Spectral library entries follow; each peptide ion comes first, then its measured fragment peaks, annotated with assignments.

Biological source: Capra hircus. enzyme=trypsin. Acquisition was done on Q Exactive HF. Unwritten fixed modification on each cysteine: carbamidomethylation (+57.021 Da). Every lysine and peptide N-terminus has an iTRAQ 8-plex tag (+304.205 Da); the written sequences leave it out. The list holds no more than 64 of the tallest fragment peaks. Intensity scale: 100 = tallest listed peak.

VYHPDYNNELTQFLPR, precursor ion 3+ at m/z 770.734
#1 picco 110.071: 100 <imm H>
#2 picco 136.075: 21 <imm Y>
#3 picco 145.099: 13
#4 picco 175.119: 14 <y1>
#5 picco 185.094: 13
#6 picco 201.183: 14
#7 picco 203.184: 13
#8 picco 213.087: 40 <int(PD)>
#9 picco 227.421: 27
#10 picco 234.136: 13
#11 picco 255.146: 17 <y2-NH3>
#12 picco 272.172: 28 <y2>
#13 picco 305.210: 22 <tag ion>
#14 picco 352.702: 21 <b3++>
#15 picco 376.148: 16 <int(PDY)>
#16 picco 404.276: 96 <b1>
#17 picco 458.744: 16 <b5++>
#18 picco 532.315: 15 <y4>
#19 picco 567.343: 69 <b2>
#20 picco 676.400: 25 <a3>
#21 picco 704.401: 22 <b3>
#22 picco 761.432: 30 <y6>
#23 picco 795.404: 12
#24 picco 874.515: 18 <y7>
#25 picco 946.966: 12
Est. probability: 0.99

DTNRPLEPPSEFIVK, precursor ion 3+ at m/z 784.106
#1 picco 102.055: 12 <imm E>
#2 picco 110.071: 86
#3 picco 129.102: 13
#4 picco 139.087: 11
#5 picco 141.092: 24
#6 picco 143.109: 18
#7 picco 145.101: 29
#8 picco 147.110: 37
#9 picco 149.117: 12
#10 picco 157.098: 19
#11 picco 159.104: 26
#12 picco 163.111: 31
#13 picco 165.118: 12
#14 picco 171.112: 10
#15 picco 175.120: 21
#16 picco 188.110: 11
#17 picco 191.106: 13
#18 picco 201.182: 100
#19 picco 203.184: 88
#20 picco 205.190: 29
#21 picco 219.193: 59
#22 picco 221.194: 38
#23 picco 223.201: 24
#24 picco 227.424: 14
#25 picco 233.133: 11
#26 picco 282.144: 11 <int(PPS)>
#27 picco 305.210: 20 <tag ion>
#28 picco 314.135: 10 <int(PSE)>
#29 picco 323.217: 32
#30 picco 365.193: 15
#31 picco 379.191: 32
#32 picco 411.189: 27 <int(EPPS)>
#33 picco 420.236: 54 <b1>
#34 picco 434.255: 20
#35 picco 451.315: 80 <y1>
#36 picco 487.296: 12
#37 picco 543.289: 51
#38 picco 549.277: 49
#39 picco 550.384: 34 <y2>
#40 picco 551.809: 25
#41 picco 558.256: 20 <int(PPSEF)>
#42 picco 565.805: 37 <b7++>
#43 picco 610.867: 16 <y8++>
#44 picco 614.332: 50 <b8++>
#45 picco 620.313: 31
#46 picco 671.340: 11 <int(PPSEFI)>
#47 picco 697.375: 14 <b10-H2O++>
#48 picco 706.375: 16 <b10++>
#49 picco 756.905: 24
#50 picco 757.394: 33
#51 picco 761.893: 15 <b11-H2O++>
#52 picco 770.897: 75 <b11++>
#53 picco 774.401: 18 <b4-NH3>
#54 picco 791.431: 10 <b4>
#55 picco 826.418: 13
#56 picco 830.436: 17
#57 picco 844.431: 39 <b12++>
#58 picco 901.477: 16
#59 picco 984.513: 10
#60 picco 1001.574: 12 <b6>
#61 picco 1102.609: 24 <a7>
#62 picco 1113.582: 13 <b7-NH3>
#63 picco 1130.613: 42 <b7>
#64 picco 1131.597: 26
Est. probability: 0.99

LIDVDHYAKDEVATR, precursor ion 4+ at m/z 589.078
#1 picco 110.071: 100 <imm H>
#2 picco 112.087: 3 <imm R-NH3>
#3 picco 136.076: 13 <imm Y>
#4 picco 139.087: 4
#5 picco 141.092: 7
#6 picco 143.107: 2
#7 picco 145.100: 8
#8 picco 147.109: 10
#9 picco 149.117: 4
#10 picco 153.108: 10
#11 picco 157.096: 4
#12 picco 158.092: 4 <y1-NH3>
#13 picco 159.104: 6
#14 picco 163.111: 6
#15 picco 165.117: 3
#16 picco 175.119: 18 <y1>
#17 picco 187.108: 4 <int(DV-CO)>
#18 picco 201.182: 16
#19 picco 203.184: 13
#20 picco 205.190: 7
#21 picco 215.101: 2 <int(DV)>
#22 picco 219.193: 9
#23 picco 221.194: 7
#24 picco 223.201: 5
#25 picco 225.098: 6 <int(DH-CO)>
#26 picco 229.118: 5 <int(ID)>
#27 picco 236.067: 3
#28 picco 253.093: 9 <int(DH)>
#29 picco 259.140: 4 <y2-NH3>
#30 picco 273.134: 5 <int(HY-CO)>
#31 picco 301.129: 4 <int(HY)>
#32 picco 304.227: 3
#33 picco 305.209: 12
#34 picco 347.204: 5 <y3>
#35 picco 352.160: 3 <int(VDH)>
#36 picco 390.298: 5 <a1>
#37 picco 404.278: 3
#38 picco 417.293: 3
#39 picco 418.293: 41 <b1>
#40 picco 446.272: 8 <y4>
#41 picco 451.316: 5
#42 picco 485.284: 4
#43 picco 498.603: 3 <y10+++>
#44 picco 499.284: 8 <b6++>
#45 picco 531.377: 10 <b2>
#46 picco 557.302: 4 <y5-H2O>
#47 picco 561.409: 6
#48 picco 561.823: 5 <y7++>
#49 picco 575.314: 18 <y5>
#50 picco 597.341: 19 <y8++>
#51 picco 619.372: 3 <int(AKD)>
#52 picco 646.404: 33 <b3>
#53 picco 678.874: 16 <y9++>
#54 picco 690.341: 12 <y6>
#55 picco 745.474: 4 <b4>
#56 picco 747.403: 6 <y10++>
#57 picco 818.437: 3
#58 picco 860.499: 29 <b5>
#59 picco 889.476: 9
#60 picco 975.496: 3
#61 picco 1052.535: 9
#62 picco 1138.557: 2
#63 picco 1189.594: 4
#64 picco 1193.677: 3 <y8>
Est. probability: 0.99

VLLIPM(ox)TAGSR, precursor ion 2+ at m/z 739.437
#1 picco 110.072: 11
#2 picco 136.076: 6
#3 picco 139.086: 8
#4 picco 141.091: 22
#5 picco 141.105: 8
#6 picco 143.106: 7
#7 picco 145.101: 23
#8 picco 147.109: 37
#9 picco 149.116: 6
#10 picco 157.097: 5
#11 picco 159.104: 12
#12 picco 163.111: 12
#13 picco 175.119: 15 <y1>
#14 picco 199.181: 5
#15 picco 201.183: 37
#16 picco 203.184: 39
#17 picco 205.191: 8
#18 picco 219.192: 17
#19 picco 221.194: 19
#20 picco 223.201: 6
#21 picco 245.126: 5 <y2-NH3>
#22 picco 304.225: 13
#23 picco 305.209: 29 <tag ion>
#24 picco 326.245: 5
#25 picco 376.283: 14 <a1>
#26 picco 390.211: 19 <y4>
#27 picco 403.289: 5
#28 picco 404.277: 83 <b1>
#29 picco 404.341: 6
#30 picco 418.291: 17
#31 picco 451.314: 13
#32 picco 474.233: 10 <y5-NH3>
#33 picco 489.348: 6
#34 picco 491.255: 12 <y5>
#35 picco 499.225: 13
#36 picco 517.360: 41 <b2>
#37 picco 602.443: 7 <a3>
#38 picco 611.317: 6
#39 picco 630.446: 33 <b3>
#40 picco 636.412: 6
#41 picco 643.319: 9
#42 picco 654.320: 21
#43 picco 671.347: 71 <y7-CH4SO>
#44 picco 707.443: 26 <prec-CH4SO++>
#45 picco 710.401: 7
#46 picco 711.416: 20
#47 picco 715.536: 5 <a4>
#48 picco 735.353: 11 <y7>
#49 picco 743.529: 14 <b4>
#50 picco 767.411: 6
#51 picco 784.432: 28 <y8-CH4SO>
#52 picco 897.516: 35 <y9-CH4SO>
#53 picco 961.529: 5 <y9>
#54 picco 1010.600: 100 <y10-CH4SO>
#55 picco 1020.583: 11
#56 picco 1074.617: 7 <y10>
#57 picco 1091.674: 6
#58 picco 1109.669: 98
#59 picco 1173.666: 11
#60 picco 1193.674: 8
#61 picco 1195.678: 10
#62 picco 1267.774: 17
#63 picco 1271.768: 13
#64 picco 1273.782: 6
Est. probability: 0.99

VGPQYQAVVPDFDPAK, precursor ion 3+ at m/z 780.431
#1 picco 101.071: 22 <imm Q>
#2 picco 110.071: 15
#3 picco 129.103: 7
#4 picco 136.076: 81 <imm Y>
#5 picco 139.086: 8
#6 picco 141.093: 11
#7 picco 141.103: 12
#8 picco 145.100: 14
#9 picco 147.109: 24
#10 picco 149.117: 11
#11 picco 159.104: 7
#12 picco 163.112: 9
#13 picco 169.134: 9
#14 picco 172.109: 7 <int(QA-CO)>
#15 picco 175.122: 7
#16 picco 181.097: 16
#17 picco 185.092: 14 <int(PD-CO)>
#18 picco 200.104: 8 <int(QA)>
#19 picco 201.182: 28
#20 picco 203.183: 21
#21 picco 205.191: 12
#22 picco 213.087: 44 <int(PD)>
#23 picco 219.192: 25
#24 picco 221.195: 20
#25 picco 223.201: 8
#26 picco 226.120: 11
#27 picco 235.117: 7
#28 picco 283.140: 9 <int(GPQ)>
#29 picco 288.194: 8
#30 picco 292.129: 26 <int(QY)>
#31 picco 305.208: 22
#32 picco 310.206: 10 <y3++>
#33 picco 343.709: 13
#34 picco 360.156: 11 <int(PDF)>
#35 picco 363.167: 8 <int(YQA)>
#36 picco 404.277: 71 <b1>
#37 picco 418.293: 12
#38 picco 421.237: 6
#39 picco 425.241: 36
#40 picco 451.314: 47 <y1>
#41 picco 461.298: 36 <b2>
#42 picco 475.182: 27 <int(PDFD)>
#43 picco 489.270: 8
#44 picco 517.241: 7 <int(PQYQ)>
#45 picco 522.352: 16 <y2>
#46 picco 524.787: 45
#47 picco 574.262: 12
#48 picco 619.404: 100 <y3>
#49 picco 658.417: 8 <a4>
#50 picco 685.417: 8
#51 picco 686.410: 89 <b4>
#52 picco 734.420: 6 <y4>
#53 picco 795.920: 9
#54 picco 821.473: 10 <a5>
#55 picco 849.472: 29 <b5>
#56 picco 880.503: 6
#57 picco 881.502: 10 <y5>
#58 picco 977.534: 22 <b6>
#59 picco 1020.573: 7 <a7>
#60 picco 1048.563: 51 <b7>
#61 picco 1093.568: 18 <y7>
#62 picco 1094.595: 6
#63 picco 1147.641: 18 <b8>
#64 picco 1148.629: 7
Est. probability: 0.99

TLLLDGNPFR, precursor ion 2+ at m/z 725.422
#1 picco 102.055: 7
#2 picco 110.072: 6
#3 picco 112.088: 11 <imm R-NH3>
#4 picco 139.087: 9
#5 picco 140.082: 11
#6 picco 141.093: 20
#7 picco 145.100: 14
#8 picco 147.109: 18
#9 picco 157.097: 6
#10 picco 159.104: 9
#11 picco 163.096: 6
#12 picco 163.111: 13
#13 picco 175.119: 47 <y1>
#14 picco 201.182: 38
#15 picco 203.183: 30
#16 picco 205.191: 17
#17 picco 212.140: 11
#18 picco 217.134: 21
#19 picco 219.192: 15
#20 picco 221.195: 8
#21 picco 227.423: 36
#22 picco 245.129: 13
#23 picco 255.145: 60
#24 picco 262.155: 7
#25 picco 272.175: 11
#26 picco 273.169: 6
#27 picco 305.163: 8 <y2-NH3>
#28 picco 305.209: 19
#29 picco 346.142: 6
#30 picco 362.229: 9
#31 picco 388.246: 19
#32 picco 390.301: 11
#33 picco 402.215: 47 <y3-NH3>
#34 picco 406.258: 12 <b1>
#35 picco 418.292: 43
#36 picco 419.239: 14 <y3>
#37 picco 419.301: 6
#38 picco 489.333: 17
#39 picco 499.269: 13
#40 picco 516.288: 19
#41 picco 517.299: 9
#42 picco 519.342: 13 <b2>
#43 picco 588.393: 8
#44 picco 590.304: 100 <y5>
#45 picco 632.428: 16 <b3>
#46 picco 703.426: 10
#47 picco 705.330: 9 <y6>
#48 picco 746.403: 54
#49 picco 747.404: 81
#50 picco 818.422: 20 <y7>
#51 picco 834.473: 7
#52 picco 860.549: 6 <b5>
#53 picco 861.434: 15
#54 picco 862.426: 33
#55 picco 931.499: 21 <y8>
#56 picco 934.561: 8
#57 picco 961.498: 12
#58 picco 1031.554: 8
#59 picco 1032.545: 18
#60 picco 1044.580: 16 <y9>
#61 picco 1145.629: 85
#62 picco 1303.732: 16
#63 picco 1307.727: 11
#64 picco 1309.770: 8
Est. probability: 0.99